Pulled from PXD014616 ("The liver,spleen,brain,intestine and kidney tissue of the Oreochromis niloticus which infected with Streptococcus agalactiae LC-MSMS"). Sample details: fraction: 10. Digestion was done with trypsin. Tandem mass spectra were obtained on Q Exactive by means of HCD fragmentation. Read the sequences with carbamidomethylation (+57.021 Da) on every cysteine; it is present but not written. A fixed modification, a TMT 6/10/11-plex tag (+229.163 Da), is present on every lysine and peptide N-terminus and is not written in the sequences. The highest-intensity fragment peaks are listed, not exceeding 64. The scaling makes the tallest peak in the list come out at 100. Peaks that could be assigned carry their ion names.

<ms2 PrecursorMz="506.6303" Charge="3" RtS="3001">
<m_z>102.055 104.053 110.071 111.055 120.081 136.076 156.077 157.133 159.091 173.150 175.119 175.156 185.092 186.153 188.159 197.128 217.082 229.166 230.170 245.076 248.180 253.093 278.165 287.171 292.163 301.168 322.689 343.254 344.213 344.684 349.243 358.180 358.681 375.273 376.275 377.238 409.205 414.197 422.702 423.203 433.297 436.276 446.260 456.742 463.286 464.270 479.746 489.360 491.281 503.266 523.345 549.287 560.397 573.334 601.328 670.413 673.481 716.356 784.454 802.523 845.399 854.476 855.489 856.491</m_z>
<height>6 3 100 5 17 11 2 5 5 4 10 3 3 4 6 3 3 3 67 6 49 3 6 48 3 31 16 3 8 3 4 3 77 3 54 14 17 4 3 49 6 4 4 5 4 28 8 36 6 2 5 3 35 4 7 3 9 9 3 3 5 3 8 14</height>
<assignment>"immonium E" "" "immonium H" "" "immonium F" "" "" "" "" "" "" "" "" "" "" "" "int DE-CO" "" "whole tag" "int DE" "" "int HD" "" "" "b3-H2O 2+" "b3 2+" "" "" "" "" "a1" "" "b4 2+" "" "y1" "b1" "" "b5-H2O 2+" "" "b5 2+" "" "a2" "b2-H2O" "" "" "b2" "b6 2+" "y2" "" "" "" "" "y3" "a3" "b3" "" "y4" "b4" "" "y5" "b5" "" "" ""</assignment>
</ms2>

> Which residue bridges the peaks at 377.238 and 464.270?
The gap amounts to 87.032; the matching residue is serine (S) at residue mass 87.032.

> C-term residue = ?
K = lysine.

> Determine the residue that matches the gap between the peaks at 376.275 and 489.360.
The difference is 113.085, which corresponds to leucine or isoleucine (L/I), residue mass 113.084.

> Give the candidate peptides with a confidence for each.
FSHDELALK
Posterior probability: 99%
Other possibilities: n/a

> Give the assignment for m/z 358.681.
The ion b4 2+ accounts for m/z 358.681: the first 4 residues (FSHD), charge 2+.

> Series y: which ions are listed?
y1, y2, y3, y4 and y5.

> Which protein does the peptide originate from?
Lipase, gastric (lipf, A0A669CFM1), residues 159 to 167.